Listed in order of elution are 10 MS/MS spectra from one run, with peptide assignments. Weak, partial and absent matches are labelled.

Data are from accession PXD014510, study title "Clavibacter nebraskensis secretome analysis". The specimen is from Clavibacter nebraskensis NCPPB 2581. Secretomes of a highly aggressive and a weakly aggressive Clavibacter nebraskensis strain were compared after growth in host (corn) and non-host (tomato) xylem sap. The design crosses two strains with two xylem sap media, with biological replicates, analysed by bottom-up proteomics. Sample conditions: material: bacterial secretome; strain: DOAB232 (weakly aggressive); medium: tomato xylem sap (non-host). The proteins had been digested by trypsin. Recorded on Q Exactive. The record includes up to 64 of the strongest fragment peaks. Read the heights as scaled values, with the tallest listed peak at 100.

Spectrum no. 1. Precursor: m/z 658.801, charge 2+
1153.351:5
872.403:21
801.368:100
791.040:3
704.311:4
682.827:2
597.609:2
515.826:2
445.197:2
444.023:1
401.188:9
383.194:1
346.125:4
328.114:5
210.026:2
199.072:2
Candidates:
  DTEVAPPSANC[Carbamidomethyl]R, 0.90
Fragment ions: 199.072: b(2)-H2O, 328.114: b(3)-H2O, 346.125: b(3), 401.188: y(7)^2+, 445.197: b(4), 704.311: y(6), 801.368: y(7), 872.403: y(8)

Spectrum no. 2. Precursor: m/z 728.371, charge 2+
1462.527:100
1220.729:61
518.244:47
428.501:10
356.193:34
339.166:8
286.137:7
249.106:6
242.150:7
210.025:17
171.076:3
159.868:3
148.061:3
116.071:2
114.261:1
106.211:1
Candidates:
  LQNLPGTDVPATTE, 0.90
Fragment ions: 148.061: y(1), 242.150: b(2), 249.106: y(2), 339.166: b(3)-NH3, 356.193: b(3), 518.244: y(5)

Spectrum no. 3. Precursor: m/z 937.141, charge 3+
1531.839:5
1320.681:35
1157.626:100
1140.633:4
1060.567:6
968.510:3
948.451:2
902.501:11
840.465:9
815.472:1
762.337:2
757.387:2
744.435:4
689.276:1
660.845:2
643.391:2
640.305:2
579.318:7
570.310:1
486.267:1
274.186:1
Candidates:
  SYTGASASQLAQNPIYPGTSATGVAAVAR, 0.90
Fragment ions: 570.310: y(13)-H2O^2+, 579.318: y(13)^2+, 643.391: y(7), 660.845: y(14)^2+, 744.435: y(8), 815.472: y(9), 902.501: y(10), 948.451: b(10)-H2O, 1060.567: y(12), 1157.626: y(13), 1320.681: y(14)

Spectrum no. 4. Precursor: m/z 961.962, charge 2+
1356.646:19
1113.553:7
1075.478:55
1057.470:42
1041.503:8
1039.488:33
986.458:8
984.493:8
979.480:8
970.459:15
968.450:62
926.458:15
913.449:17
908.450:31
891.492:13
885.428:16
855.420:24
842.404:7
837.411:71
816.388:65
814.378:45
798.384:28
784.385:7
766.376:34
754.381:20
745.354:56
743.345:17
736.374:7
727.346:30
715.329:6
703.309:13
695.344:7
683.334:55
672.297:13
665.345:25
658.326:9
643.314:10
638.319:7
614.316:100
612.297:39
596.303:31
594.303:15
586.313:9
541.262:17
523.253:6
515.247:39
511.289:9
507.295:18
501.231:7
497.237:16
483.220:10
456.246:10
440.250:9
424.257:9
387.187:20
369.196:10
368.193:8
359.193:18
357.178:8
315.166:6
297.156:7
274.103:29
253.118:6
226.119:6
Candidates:
  SADIQVMAGDSPLAAATAAY, 0.99
Fragment ions: 253.118: y(2), 274.103: b(3), 315.166: int. AAAT, 357.178: int. DIQ, 359.193: a(4), 387.187: b(4), 424.257: int. PLAAA, 456.246: int. DIQV, 497.237: b(5)-H2O, 515.247: b(5), 596.303: b(6)-H2O, 614.316: b(6), 638.319: y(7), 727.346: b(7)-H2O, 745.354: b(7), 798.384: b(8)-H2O, 816.388: b(8), 1057.470: b(11)-H2O, 1075.478: b(11), 1356.646: b(14)

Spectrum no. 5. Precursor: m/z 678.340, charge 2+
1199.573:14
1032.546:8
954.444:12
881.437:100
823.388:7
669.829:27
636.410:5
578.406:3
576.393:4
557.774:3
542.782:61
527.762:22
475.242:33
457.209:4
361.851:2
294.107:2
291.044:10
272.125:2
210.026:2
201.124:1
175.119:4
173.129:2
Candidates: unidentified

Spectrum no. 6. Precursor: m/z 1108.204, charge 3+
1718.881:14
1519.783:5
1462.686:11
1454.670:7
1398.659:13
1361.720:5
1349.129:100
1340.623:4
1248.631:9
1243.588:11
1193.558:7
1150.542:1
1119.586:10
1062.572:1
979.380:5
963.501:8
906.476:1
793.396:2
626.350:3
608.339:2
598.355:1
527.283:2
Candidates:
  TPTVQVPDVSGMSPADAQSAIEGVGLSFAQGGAR + a sodium ion in place of a proton (+21.982 Da) (site open), 0.40
  other, 0.60
Fragment ions: 527.283: b(5), 598.355: a(6), 608.339: b(6)-H2O, 626.350: b(6), 793.396: y(8), 906.476: y(9), 963.501: y(10), 1062.572: y(11), 1119.586: y(12), 1193.558: y(25)^2+, 1248.631: y(13), 1340.623: y(28)-NH3^2+, 1349.129: y(28)^2+, 1361.720: y(14), 1398.659: y(29)^2+, 1462.686: y(30)^2+, 1519.783: y(16), 1718.881: y(18)

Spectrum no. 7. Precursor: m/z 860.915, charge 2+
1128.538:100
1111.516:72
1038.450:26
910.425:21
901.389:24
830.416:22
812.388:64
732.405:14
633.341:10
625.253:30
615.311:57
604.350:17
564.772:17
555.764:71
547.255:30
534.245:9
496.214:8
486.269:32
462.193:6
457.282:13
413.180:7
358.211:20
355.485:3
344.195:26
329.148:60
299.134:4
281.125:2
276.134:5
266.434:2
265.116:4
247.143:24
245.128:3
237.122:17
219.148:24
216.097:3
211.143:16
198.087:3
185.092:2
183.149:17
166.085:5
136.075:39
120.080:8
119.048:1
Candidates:
  VFPIFQEGGTNTTYF, 0.99
Fragment ions: 120.080: imm(F), 136.075: imm(Y), 166.085: y(1), 198.087: int. GGT-H2O, 216.097: int. GGT, 219.148: a(2), 247.143: b(2), 329.148: y(2), 344.195: b(3), 358.211: int. FPI, 457.282: b(4), 486.269: int. PIFQ, 604.350: b(5), 615.311: int. PIFQE, 732.405: b(6)

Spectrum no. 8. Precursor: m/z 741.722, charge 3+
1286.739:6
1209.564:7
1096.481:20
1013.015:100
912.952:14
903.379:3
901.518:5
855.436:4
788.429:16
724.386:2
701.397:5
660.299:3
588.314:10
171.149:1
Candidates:
  VVSLDQDSTEILLSLGLQDR plus a sodium ion in place of a proton (+21.982 Da), site not determined, 0.40
  other, 0.60
Fragment ions: 171.149: a(2), 588.314: y(5), 701.397: y(6), 788.429: y(7), 855.436: y(15)^2+, 901.518: y(8), 912.952: y(16)^2+, 1013.015: y(18)^2+, 1096.481: b(10), 1209.564: b(11)

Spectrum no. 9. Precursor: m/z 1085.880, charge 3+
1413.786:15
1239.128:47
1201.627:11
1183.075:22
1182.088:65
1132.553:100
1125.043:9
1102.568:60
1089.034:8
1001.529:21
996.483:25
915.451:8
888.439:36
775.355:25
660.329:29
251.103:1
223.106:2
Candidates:
  SYELSSLLVSNAPVQDTEVVTLIDGEEVAR and a sodium ion in place of a proton (+21.982 Da), position not fixed by the fragments, 0.40
  other, 0.60
Fragment ions: 223.106: a(2), 251.103: b(2), 660.329: y(6), 775.355: y(7), 888.439: y(8), 996.483: y(18)^2+, 1001.529: y(9), 1089.034: y(20)^2+, 1102.568: y(10), 1132.553: y(21)^2+, 1182.088: y(22)^2+, 1201.627: y(11)

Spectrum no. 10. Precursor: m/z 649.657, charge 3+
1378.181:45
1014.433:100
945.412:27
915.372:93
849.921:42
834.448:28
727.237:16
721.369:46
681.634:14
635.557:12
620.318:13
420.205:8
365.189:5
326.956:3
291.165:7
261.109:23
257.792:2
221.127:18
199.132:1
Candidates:
  TFADTLEDVVITTVESGK, carrying a sodium ion in place of a proton (+21.982 Da) at an undetermined site, 0.40
  other, 0.60
Fragment ions: 221.127: a(2), 291.165: y(3), 420.205: y(4), 620.318: y(6), 721.369: y(7), 834.448: y(8), 849.921: y(16)^2+, 915.372: b(8), 1014.433: b(9)